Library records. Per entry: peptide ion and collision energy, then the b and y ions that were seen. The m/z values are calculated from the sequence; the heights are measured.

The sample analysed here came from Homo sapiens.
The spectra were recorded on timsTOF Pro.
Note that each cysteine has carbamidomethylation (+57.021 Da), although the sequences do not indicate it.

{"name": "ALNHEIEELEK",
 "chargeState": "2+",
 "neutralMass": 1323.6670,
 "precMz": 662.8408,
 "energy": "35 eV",
 "msms": [[276.155,35,"y2"],[299.171,50,"b3"],[389.239,88,"y3"],[436.230,100,"b4"],[518.282,44,"y4"],[565.273,95,"b5"],[647.325,54,"y5"],[678.357,95,"b6"],[760.409,41,"y6"],[807.400,70,"b7"],[889.451,34,"y7"],[936.442,43,"b8"],[1026.510,56,"y8"],[1049.526,30,"b9"],[1140.553,33,"y9"],[1178.569,37,"b10"]]}

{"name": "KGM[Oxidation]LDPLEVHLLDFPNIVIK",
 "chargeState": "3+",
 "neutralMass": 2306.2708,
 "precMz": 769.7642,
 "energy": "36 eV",
 "msms": [[260.197,21,"y2"],[281.139,15,"b5++"],[333.159,13,"b3"],[359.265,33,"y3"],[446.243,30,"b4"],[450.728,22,"b8++"],[472.349,10,"y4"],[500.263,10,"b9++"],[561.270,74,"b5"],[568.792,100,"b10++"],[586.358,11,"y10++"],[586.392,14,"y5"],[625.334,33,"b11++"],[654.887,36,"y11++"],[658.323,7,"b6"],[681.876,15,"b12++"],[683.445,26,"y6"],[704.422,41,"y12++"],[739.390,48,"b13++"],[768.943,5,"y13++"],[771.407,16,"b7"],[812.924,37,"b14++"],[825.485,10,"y14++"],[830.513,28,"y7"],[861.450,9,"b15++"],[874.011,30,"y15++"],[900.450,25,"b8"],[918.472,48,"b16++"],[931.525,18,"y16++"],[945.540,34,"y8"],[975.014,17,"b17++"],[988.067,9,"y17++"],[999.518,42,"b9"],[1024.548,16,"b18++"],[1058.625,22,"y9"],[1061.584,13,"y18++"],[1081.090,9,"b19++"],[1090.095,5,"y19++"],[1136.577,7,"b10"],[1171.708,24,"y10"],[1249.661,5,"b11"],[1308.767,6,"y11"],[1407.836,6,"y12"],[1624.840,6,"b14"]]}

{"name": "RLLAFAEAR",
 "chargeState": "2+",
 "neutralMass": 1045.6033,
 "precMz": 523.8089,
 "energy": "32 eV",
 "msms": [[246.156,100,"y2"],[383.277,55,"b3"],[446.236,37,"y4"],[454.314,60,"b4"],[593.304,46,"y5"],[601.382,83,"b5"],[664.341,88,"y6"],[672.419,57,"b6"],[777.425,79,"y7"],[801.462,77,"b7"],[872.499,12,"b8"],[890.509,52,"y8"]]}

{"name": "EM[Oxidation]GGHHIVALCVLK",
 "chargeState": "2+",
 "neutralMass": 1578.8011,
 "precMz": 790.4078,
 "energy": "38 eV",
 "msms": [[359.265,100,"y3"],[519.296,62,"y4"],[528.187,45,"b5"],[632.380,39,"y5"],[665.246,51,"b6"],[703.417,56,"y6"],[778.330,28,"b7"],[802.486,55,"y7"],[877.398,25,"b8"],[915.570,77,"y8"],[948.436,24,"b9"],[1052.629,73,"y9"],[1061.520,51,"b10"],[1189.687,64,"y10"],[1433.703,26,"b13"]]}

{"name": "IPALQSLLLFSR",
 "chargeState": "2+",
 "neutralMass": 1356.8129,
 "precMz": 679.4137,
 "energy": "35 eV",
 "msms": [[211.144,41,"b2"],[262.151,61,"y2"],[282.181,93,"b3"],[395.265,91,"b4"],[409.219,100,"y3"],[522.303,81,"y4"],[523.324,11,"b5"],[610.356,77,"b6"],[635.388,73,"y5"],[723.440,59,"b7"],[748.472,45,"y6"],[835.504,67,"y7"],[836.524,66,"b8"],[963.562,62,"y8"],[1076.646,41,"y9"],[1147.683,26,"y10"],[1244.736,10,"y11"]]}

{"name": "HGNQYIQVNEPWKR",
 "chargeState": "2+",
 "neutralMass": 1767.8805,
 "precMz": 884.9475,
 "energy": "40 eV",
 "msms": [[303.214,48,"y2"],[437.189,100,"b4"],[586.346,60,"y4"],[600.253,57,"b5"],[715.389,55,"y5"],[829.432,58,"y6"],[841.395,12,"b7"],[928.500,52,"y7"],[940.464,49,"b8"],[1056.558,61,"y8"],[1169.643,34,"y9"],[1183.549,96,"b10"]]}

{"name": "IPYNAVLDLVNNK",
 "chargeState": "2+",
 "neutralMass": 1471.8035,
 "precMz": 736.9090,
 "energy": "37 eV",
 "msms": [[261.156,23,"y2"],[374.207,26,"b3"],[375.199,79,"y3"],[474.267,51,"y4"],[488.250,27,"b4"],[559.287,89,"b5"],[587.351,35,"y5"],[658.356,48,"b6"],[702.378,63,"y6"],[771.440,10,"b7"],[815.462,100,"y7"],[886.467,33,"b8"],[914.531,32,"y8"],[985.568,38,"y9"],[999.551,32,"b9"],[1098.619,11,"b10"],[1099.611,23,"y10"],[1212.662,22,"b11"],[1262.674,13,"y11"],[1359.727,5,"y12"]]}

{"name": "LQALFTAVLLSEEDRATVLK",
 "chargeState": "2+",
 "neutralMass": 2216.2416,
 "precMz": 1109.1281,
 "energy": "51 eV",
 "msms": [[242.150,27,"b2"],[260.197,100,"y2"],[313.187,66,"b3"],[359.265,12,"y3"],[460.313,15,"y4"],[573.340,24,"b5"],[674.387,22,"b6"],[687.451,38,"y6"],[802.478,19,"y7"],[844.493,12,"b8"],[957.577,15,"b9"],[1060.563,18,"y9"],[1070.661,26,"b10"],[1147.595,43,"y10"],[1157.693,12,"b11"],[1260.679,13,"y11"],[1373.763,11,"y12"],[1472.832,16,"y13"],[1644.917,12,"y15"]]}

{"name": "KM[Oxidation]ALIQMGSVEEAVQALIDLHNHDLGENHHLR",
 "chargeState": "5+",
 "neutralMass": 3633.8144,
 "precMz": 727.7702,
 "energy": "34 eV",
 "msms": [[276.138,50,"b2"],[287.175,49,"b5++"],[288.203,48,"y2"],[347.175,15,"b3"],[403.207,19,"y6++"],[425.262,49,"y3"],[431.718,47,"y7++"],[445.235,38,"b8++"],[460.259,34,"b4"],[488.260,28,"y8++"],[488.751,40,"b9++"],[538.286,25,"b10++"],[562.321,48,"y4"],[573.343,86,"b5"],[602.807,41,"b11++"],[614.302,42,"y10++"],[667.328,51,"b12++"],[676.364,39,"y5"],[701.401,100,"b6"],[702.847,34,"b13++"],[739.853,44,"y12++"],[796.395,32,"y13++"],[805.406,35,"y6"],[816.410,22,"b15++"],[832.442,16,"b7"],[853.909,65,"y14++"],[862.428,13,"y7"],[889.463,35,"b8"],[910.451,36,"y15++"],[966.993,35,"y16++"],[975.512,16,"y8"],[976.495,28,"b9"],[1002.512,44,"y17++"],[1066.541,38,"y18++"],[1090.539,17,"y9"],[1116.075,23,"y19++"],[1151.594,24,"y20++"],[1216.115,38,"y21++"],[1227.598,38,"y10"],[1280.636,25,"y22++"],[1333.649,6,"b12"],[1341.641,16,"y11"]]}

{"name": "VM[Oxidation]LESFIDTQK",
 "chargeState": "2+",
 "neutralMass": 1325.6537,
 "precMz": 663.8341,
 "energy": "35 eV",
 "msms": [[247.111,76,"b2"],[275.171,100,"y2"],[360.195,70,"b3"],[376.219,47,"y3"],[489.238,62,"b4"],[491.246,47,"y4"],[576.270,49,"b5"],[604.330,77,"y5"],[723.338,33,"b6"],[751.398,51,"y6"],[838.430,74,"y7"],[967.473,74,"y8"],[1080.557,79,"y9"],[1227.593,40,"y10"]]}